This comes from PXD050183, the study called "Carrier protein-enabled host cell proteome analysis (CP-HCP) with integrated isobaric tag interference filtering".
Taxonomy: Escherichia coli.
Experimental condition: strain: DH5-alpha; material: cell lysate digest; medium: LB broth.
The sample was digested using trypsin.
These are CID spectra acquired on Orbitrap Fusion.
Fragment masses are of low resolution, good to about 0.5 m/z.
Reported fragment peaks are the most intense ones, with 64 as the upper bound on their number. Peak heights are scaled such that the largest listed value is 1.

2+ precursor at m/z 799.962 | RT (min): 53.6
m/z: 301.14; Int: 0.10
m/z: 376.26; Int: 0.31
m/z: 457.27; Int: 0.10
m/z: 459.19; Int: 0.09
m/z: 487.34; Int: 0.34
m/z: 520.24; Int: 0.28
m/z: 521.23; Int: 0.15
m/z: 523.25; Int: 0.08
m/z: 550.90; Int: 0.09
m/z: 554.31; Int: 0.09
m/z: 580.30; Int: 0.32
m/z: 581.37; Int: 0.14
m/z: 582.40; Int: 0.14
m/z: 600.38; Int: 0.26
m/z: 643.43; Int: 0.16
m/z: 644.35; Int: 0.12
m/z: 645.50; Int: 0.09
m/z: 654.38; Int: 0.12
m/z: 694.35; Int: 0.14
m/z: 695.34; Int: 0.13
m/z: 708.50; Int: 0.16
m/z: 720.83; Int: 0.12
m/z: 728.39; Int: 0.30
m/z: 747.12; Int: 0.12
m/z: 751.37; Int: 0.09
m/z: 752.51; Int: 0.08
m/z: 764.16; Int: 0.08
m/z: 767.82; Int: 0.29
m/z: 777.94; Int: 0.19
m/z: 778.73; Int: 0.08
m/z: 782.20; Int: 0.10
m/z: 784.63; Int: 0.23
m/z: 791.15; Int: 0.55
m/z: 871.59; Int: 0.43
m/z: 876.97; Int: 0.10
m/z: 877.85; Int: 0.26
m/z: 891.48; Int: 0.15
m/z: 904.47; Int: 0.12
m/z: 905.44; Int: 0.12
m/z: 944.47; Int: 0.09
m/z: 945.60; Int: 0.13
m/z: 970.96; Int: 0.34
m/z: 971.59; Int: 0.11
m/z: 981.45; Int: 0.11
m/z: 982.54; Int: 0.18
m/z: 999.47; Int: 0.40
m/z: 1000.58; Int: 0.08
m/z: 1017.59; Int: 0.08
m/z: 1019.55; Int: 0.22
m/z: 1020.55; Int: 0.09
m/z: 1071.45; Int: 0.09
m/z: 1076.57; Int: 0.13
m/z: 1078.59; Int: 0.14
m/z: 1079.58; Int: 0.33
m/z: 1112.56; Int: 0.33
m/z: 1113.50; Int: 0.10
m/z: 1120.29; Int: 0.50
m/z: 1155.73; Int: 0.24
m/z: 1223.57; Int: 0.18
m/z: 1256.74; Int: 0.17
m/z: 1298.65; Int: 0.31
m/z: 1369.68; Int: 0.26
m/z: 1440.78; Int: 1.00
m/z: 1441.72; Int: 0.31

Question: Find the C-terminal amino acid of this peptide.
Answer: That is lysine (K).

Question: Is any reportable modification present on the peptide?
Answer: Yes. On the peptide: a TMT 6/10/11-plex tag on the N-terminus and a TMT 6/10/11-plex tag on K9.

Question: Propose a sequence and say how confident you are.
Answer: (+229.16)-AWIQYQGFK(+229.16)
Confidence in the match: near certain

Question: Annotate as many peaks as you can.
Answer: 301.14 = b1; 376.26 = y1; 459.19 = a2; 487.34 = b2; 523.25 = y2; 580.30 = y3; 581.37 = y3 iso1; 600.38 = b3; 708.50 = y4; 728.39 = b4; 791.15 = precursor-H2O++; 871.59 = y5; 891.48 = b5; 999.47 = y6; 1000.58 = y6 iso1; 1019.55 = b6; 1020.55 = b6 iso1; 1076.57 = b7; 1112.56 = y7; 1113.50 = y7 iso1; 1223.57 = b8; 1298.65 = y8

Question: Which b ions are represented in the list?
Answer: b1, b2, b3, b4, b5, b6, b7 and b8.

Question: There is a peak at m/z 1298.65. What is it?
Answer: m/z 1298.65 is labelled y8, which refers to the last 8 residues (WIQYQGFK), charge 1+.